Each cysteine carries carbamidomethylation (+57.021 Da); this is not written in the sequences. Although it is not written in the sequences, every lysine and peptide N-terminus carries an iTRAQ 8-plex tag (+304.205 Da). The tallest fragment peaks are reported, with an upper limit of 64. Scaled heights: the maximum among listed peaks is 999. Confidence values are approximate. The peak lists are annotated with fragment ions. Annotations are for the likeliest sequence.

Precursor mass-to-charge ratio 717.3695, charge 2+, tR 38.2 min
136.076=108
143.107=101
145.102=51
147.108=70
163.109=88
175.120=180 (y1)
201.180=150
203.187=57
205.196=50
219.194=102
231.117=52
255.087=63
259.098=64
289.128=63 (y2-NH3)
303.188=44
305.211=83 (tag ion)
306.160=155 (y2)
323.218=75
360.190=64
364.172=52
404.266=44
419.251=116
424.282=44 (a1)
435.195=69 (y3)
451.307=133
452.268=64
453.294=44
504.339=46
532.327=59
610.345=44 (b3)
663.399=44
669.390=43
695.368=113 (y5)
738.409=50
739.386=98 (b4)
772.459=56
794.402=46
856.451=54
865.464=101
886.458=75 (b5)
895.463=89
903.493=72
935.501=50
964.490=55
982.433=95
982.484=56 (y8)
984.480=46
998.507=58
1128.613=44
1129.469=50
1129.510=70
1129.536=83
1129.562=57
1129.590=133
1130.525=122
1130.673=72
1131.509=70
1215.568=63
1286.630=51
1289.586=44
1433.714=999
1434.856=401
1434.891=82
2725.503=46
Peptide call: FSAEFIEMR
Match confidence: 99%
Modifications: only the fixed ones
Elemental formula: C58[13C]7H100N15[15N]O18S
Monoisotopic mass: 1432.7327 Da
Precursor mass error: -5.8 ppm
Share of listed intensity explained: 17%
Bonds covered: 7 of 8
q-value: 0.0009
Stretches of unproven order: S2-A3

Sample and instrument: Species of origin: Arachis hypogaea. Sample conditions: run type: fraction series; material: shell; extract: high-pH reversed-phase peptide fraction; itraq channels: mixed treatment conditions. Proteins were subjected to digestion with trypsin. Instrument = TripleTOF 5600.